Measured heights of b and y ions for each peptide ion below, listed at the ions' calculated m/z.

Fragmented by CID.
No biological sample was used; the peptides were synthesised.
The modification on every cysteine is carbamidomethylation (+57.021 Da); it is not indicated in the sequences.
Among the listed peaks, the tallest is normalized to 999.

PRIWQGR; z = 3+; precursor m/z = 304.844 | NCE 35
175.119 146 y1
180.603 42 y3++
184.126 21 b3++
232.140 999 y2
254.161 291 b2
273.643 42 y4++
277.166 770 b4++
330.185 83 y5++
341.195 416 b5++
360.199 728 y3
367.245 166 b3
408.235 395 y6++
546.278 42 y4
553.325 83 b4

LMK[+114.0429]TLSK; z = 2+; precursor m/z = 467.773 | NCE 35
147.113 70 y1
234.145 130 y2
245.132 110 b2
294.662 40 b4++
345.711 70 y5++
347.229 60 y3
351.204 10 b5++
394.720 30 b6++
411.231 350 y6++
448.277 380 y4
487.270 210 b3
588.317 60 b4
690.414 999 y5
701.401 120 b5
788.433 140 b6
821.455 180 y6

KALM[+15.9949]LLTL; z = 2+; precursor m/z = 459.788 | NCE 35
132.102 40 y1
233.150 679 y2
313.223 30 b3
343.717 60 b6++
346.234 80 y3
394.241 410 b7++
573.343 140 b5
606.353 40 y5
686.427 999 b6
719.437 20 y6
787.475 689 b7

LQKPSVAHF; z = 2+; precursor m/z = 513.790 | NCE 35
166.086 20 y1
242.150 390 b2
280.645 130 y5++
303.145 90 y2
370.245 40 b3
374.182 50 y3
393.219 240 y7++
431.251 380 b8++
457.248 50 y8++
467.298 10 b4
473.251 20 y4
560.283 30 y5
653.398 40 b6
657.336 999 y6
724.435 70 b7
785.430 539 y7
861.494 20 b8

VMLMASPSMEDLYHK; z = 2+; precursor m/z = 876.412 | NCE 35
284.172 20 y2
344.200 80 b3
447.235 100 y3
475.241 40 b4
546.278 70 b5
560.319 110 y4
603.777 70 y10++
633.310 60 b6
639.295 50 y11++
675.346 60 y5
704.815 200 y12++
730.363 50 b7
761.357 340 y13++
803.359 60 b14++
804.389 70 y6
817.395 40 b8
826.878 140 y14++
935.429 40 y7
948.435 30 b9
1022.461 80 y8
1077.478 40 b10
1119.514 999 y9
1192.505 40 b11
1206.546 639 y10
1277.583 380 y11
1305.589 40 b12
1408.624 130 y12
1468.652 30 b13
1521.708 40 y13
1605.711 40 b14

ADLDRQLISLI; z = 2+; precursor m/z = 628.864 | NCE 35
187.071 20 b2
245.186 71 y2
286.145 31 b5++
300.155 20 b3
332.218 214 y3
415.182 20 b4
445.302 112 y4
463.259 82 b8++
479.290 20 y8++
506.775 306 b9++
535.832 82 y9++
558.386 112 y5
563.317 622 b10++
571.283 204 b5
593.346 306 y10++
686.445 41 y6
699.342 41 b6
812.426 214 b7
842.546 51 y7
925.510 999 b8
957.573 20 y8
1012.542 316 b9
1070.657 10 y9
1125.626 71 b10

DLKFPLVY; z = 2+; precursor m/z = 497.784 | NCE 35
182.081 410 y1
229.118 20 b2
281.150 120 y2
357.213 30 b3
357.713 70 b6++
383.729 10 y6++
394.234 30 y3
407.247 410 b7++
440.271 20 y7++
491.286 40 y4
504.282 30 b4
638.355 50 y5
714.419 280 b6
766.450 60 y6
813.487 999 b7

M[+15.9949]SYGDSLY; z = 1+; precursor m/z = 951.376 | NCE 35
382.197 42 y3
398.138 94 b3
455.159 42 b4
554.246 83 y5
570.186 354 b5
657.218 208 b6
717.309 468 y6
770.303 999 b7
804.341 31 y7

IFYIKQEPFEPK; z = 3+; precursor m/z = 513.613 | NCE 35
244.166 83 y2
261.160 375 b2
309.168 104 y5++
424.223 62 b3
461.755 42 b7++
501.766 104 y8++
537.307 21 b4
558.308 333 y9++
617.329 187 y5
639.840 999 y10++
648.337 83 b10++
713.374 437 y11++
746.372 21 y6
874.430 21 y7
922.503 42 b7

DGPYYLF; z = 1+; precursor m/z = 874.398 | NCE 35
433.172 30 b4
442.234 20 y3
596.235 390 b5
702.350 60 y5
709.319 999 b6
759.371 20 y6

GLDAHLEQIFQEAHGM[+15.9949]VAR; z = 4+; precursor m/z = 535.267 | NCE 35
171.113 20 b2
379.192 60 y7++
387.854 190 y10+++
425.549 50 y11+++
432.714 110 b8++
443.714 50 y8++
468.235 40 y12+++
489.256 230 b9++
507.743 200 y9++
549.281 40 y5
549.602 10 b15+++
562.790 90 b10++
581.277 460 y10++
594.630 10 y15+++
618.309 50 y16+++
626.820 20 b11++
637.819 190 y11++
656.651 999 y17+++
691.341 30 b12++
694.346 10 y18+++
701.848 40 y12++
736.362 30 b7
864.421 110 b8
977.505 60 b9

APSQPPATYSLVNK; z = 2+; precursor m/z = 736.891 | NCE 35
256.129 20 b3
261.156 20 y2
360.224 10 y3
384.188 160 b4
448.248 10 y8++
473.308 20 y4
481.241 30 b5
496.774 40 y9++
545.301 440 y10++
560.340 30 y5
578.293 10 b6
609.330 20 y11++
649.330 30 b7
652.846 40 y12++
701.372 120 y13++
723.404 40 y6
824.451 40 y7
895.488 30 y8
913.441 20 b9
992.541 140 y9
1000.473 20 b10
1089.594 999 y10
1113.557 20 b11
1212.626 50 b12
1217.652 20 y11
1304.684 50 y12